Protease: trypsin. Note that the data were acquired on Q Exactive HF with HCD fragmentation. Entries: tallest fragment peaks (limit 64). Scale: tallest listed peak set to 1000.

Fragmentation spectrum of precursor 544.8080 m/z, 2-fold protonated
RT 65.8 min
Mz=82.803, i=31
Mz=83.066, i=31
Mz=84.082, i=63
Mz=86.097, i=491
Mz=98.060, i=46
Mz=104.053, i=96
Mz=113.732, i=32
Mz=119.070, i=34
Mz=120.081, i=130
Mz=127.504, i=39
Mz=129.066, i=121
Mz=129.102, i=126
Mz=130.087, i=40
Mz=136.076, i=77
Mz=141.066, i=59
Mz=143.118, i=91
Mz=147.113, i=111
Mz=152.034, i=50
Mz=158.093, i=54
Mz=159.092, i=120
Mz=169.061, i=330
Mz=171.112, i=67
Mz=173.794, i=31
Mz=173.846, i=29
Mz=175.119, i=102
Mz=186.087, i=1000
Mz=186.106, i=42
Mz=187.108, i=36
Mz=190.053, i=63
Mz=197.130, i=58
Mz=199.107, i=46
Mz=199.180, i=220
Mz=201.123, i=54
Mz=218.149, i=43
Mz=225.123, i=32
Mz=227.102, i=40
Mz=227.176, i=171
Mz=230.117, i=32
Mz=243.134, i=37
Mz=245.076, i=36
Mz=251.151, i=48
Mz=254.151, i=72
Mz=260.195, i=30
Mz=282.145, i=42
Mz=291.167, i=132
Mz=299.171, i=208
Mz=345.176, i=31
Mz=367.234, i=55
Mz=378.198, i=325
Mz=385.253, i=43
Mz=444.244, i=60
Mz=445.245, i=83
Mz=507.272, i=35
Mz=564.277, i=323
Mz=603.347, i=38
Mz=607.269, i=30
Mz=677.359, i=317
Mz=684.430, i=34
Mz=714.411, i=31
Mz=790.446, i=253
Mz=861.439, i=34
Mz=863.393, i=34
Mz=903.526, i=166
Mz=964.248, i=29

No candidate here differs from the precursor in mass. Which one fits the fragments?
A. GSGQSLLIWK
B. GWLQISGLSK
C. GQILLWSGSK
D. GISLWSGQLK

C fits best.

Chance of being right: 0.99
Marked peaks: 147.113 = y1+; 291.167 = y3+; 378.198 = y4+; 564.277 = y5+; 677.359 = y6+; 790.446 = y7+; 903.526 = y8+; 186.087 = b2+; 299.171 = b3+; 129.102 = y1-H2O+; 130.087 = y1-NH3+; 169.061 = b2-NH3+; 282.145 = b3-NH3+; 158.093 = a2+; 199.180 = int. IL-CO; 227.176 = int. IL; 84.082 = imm(K-NH3); 86.097 = imm(L/I); 159.092 = imm(W)